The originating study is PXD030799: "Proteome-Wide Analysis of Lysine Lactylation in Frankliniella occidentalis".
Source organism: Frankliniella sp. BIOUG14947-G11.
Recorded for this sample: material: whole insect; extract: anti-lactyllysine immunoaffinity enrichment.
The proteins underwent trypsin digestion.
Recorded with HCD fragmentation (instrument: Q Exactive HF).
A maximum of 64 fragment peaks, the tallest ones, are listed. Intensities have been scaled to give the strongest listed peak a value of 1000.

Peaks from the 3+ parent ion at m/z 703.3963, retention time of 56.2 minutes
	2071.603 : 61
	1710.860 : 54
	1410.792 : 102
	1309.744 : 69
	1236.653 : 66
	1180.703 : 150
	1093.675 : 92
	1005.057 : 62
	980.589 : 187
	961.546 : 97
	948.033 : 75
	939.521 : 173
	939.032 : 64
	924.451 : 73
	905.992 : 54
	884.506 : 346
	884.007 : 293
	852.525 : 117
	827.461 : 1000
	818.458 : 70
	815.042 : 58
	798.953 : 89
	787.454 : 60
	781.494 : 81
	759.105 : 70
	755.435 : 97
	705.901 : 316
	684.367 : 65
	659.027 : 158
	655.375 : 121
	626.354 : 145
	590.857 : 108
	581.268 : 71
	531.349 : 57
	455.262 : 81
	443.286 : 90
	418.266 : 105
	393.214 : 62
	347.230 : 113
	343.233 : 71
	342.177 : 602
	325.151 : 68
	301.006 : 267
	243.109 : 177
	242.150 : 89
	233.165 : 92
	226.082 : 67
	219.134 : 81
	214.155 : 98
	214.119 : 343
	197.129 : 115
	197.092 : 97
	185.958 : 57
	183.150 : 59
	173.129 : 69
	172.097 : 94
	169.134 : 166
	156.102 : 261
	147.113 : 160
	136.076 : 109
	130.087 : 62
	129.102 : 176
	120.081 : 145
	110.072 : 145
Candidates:
#1 VNQIGSVTESIQAHLLAK[Lactyl]K: good, 90%
Modifications: lactylation on K18
Chemical formula: C92H158N26O30
Calculated monoisotopic mass: 2107.1637 Da
Bond coverage: 17 of 18
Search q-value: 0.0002
Residues whose order the peaks leave open: H14-L15
Peak annotations: 827.461 y15++; 342.177 b3+; 884.506 y16++ isotope; 214.119 b2+; 705.901 y12++; 884.007 y16++; 980.589 y8+; 243.109 internal NQ; 129.102 y1-H2O+; 939.521 y17-NH3++; 147.113 y1+; 1180.703 y10+; 110.072 imm H; 655.375 y11++; 852.525 y7+; 347.230 y2+; 590.857 y10++; 418.266 y3+; 1410.792 y12+; 214.155 internal QI-CO; 755.435 y13++; 197.092 b2-NH3+; 1093.675 y9+; 242.150 internal QI; 798.953 y14++; 455.262 b4+; 781.494 y6+; 948.033 y17++; 818.458 y15-H2O++; 1309.744 y11+; 325.151 b3-NH3+; 939.032 y17-H2O++; 130.087 y1-NH3+; 1005.057 y18++; 531.349 y4+